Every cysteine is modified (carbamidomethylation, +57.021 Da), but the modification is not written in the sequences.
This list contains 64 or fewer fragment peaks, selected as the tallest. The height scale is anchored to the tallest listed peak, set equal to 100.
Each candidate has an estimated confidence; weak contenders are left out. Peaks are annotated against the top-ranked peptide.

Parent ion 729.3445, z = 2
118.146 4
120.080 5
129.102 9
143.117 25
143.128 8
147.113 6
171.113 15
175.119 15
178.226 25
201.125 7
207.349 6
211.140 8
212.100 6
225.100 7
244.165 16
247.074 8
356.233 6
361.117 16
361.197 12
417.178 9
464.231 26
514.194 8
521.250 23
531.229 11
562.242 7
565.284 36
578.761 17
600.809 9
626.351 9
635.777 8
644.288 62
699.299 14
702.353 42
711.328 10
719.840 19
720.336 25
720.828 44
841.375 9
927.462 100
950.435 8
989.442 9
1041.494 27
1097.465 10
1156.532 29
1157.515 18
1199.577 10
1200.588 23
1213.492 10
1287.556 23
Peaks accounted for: F immonium (120.080), a2 (143.117), b2 (171.113), y1 (175.119), NP internal (212.100), MD internal (247.074), MDN internal (361.117), y2 (361.197), b4 (417.178), y7^2 (464.231), b5-NH3 (514.194), y8^2 (521.250), b5 (531.229), y4 (565.284), y9^2 (578.761), y10-NH3^2 (635.777), y10^2 (644.288), y5 (702.353), precursor-H2O^2 (720.336), precursor-NH3^2 (720.828), y7 (927.462), y8 (1041.494), b10 (1097.465), y9 (1156.532), y10 (1287.556)
Matches:
- AVMDNPQHGFWR (99%)
Formula: C65H92N20O17S
Calculated monoisotopic mass: 1456.6670 Da
Precursor error: +5.1 ppm
Matched intensity: 70%
Bonds covered: 8 of 11
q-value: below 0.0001
Protein's organism: Mus musculus
Precursor neutral mass: 1456.674 Da

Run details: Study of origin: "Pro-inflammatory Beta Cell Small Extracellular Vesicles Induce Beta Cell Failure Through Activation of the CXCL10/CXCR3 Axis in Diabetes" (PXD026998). The biological material was derived from Mus musculus. Recorded for this sample: strain: MIN6; material: small extracellular vesicles from beta cells. The peptides result from digestion with trypsin. Spectra from Orbitrap Fusion Lumos, fragmentation method HCD.